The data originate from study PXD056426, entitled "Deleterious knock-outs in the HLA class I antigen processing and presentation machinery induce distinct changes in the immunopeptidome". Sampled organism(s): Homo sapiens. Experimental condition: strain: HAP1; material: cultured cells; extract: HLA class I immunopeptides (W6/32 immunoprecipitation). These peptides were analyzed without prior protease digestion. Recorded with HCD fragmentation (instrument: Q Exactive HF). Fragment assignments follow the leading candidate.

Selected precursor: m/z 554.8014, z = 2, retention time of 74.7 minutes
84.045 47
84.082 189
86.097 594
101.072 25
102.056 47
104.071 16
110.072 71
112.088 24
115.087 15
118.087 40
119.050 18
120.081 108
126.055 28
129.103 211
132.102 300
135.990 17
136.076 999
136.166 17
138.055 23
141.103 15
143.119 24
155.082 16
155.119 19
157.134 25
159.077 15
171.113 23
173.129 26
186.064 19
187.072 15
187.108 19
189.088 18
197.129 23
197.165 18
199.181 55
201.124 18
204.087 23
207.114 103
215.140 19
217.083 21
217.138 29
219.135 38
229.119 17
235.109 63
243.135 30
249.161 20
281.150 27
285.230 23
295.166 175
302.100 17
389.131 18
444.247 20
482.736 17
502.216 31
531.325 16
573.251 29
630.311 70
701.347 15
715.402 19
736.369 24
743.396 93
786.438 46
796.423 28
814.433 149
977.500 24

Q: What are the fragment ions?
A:
132.102 y1 +L
295.166 y2 +Y
444.247 b4
630.311 b6 +EG
743.396 b7 +I
814.433 b8 +A
977.500 b9 +Y
796.423 b8-H2O
715.402 a7
786.438 a8
143.119 internal GI-CO
159.077 internal EG-CO
171.113 internal GI
173.129 internal IS-CO
187.072 internal EG
201.124 internal IS
207.114 internal AY-CO
235.109 internal AY
302.100 internal DEG
389.131 internal SDEG
84.045 imm E-H2O
84.082 imm K-NH3
86.097 imm L/I
102.056 imm E
136.076 imm Y

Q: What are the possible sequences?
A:
1) KISDEGIAYL (prob. 0.98)

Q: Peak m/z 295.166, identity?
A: Ion: y2. m/z: 295.166. Corresponds to the last 2 residues (YL), charge 1+.

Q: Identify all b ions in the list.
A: b4, b6, b7, b8 and b9.

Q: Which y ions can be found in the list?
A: y1 and y2.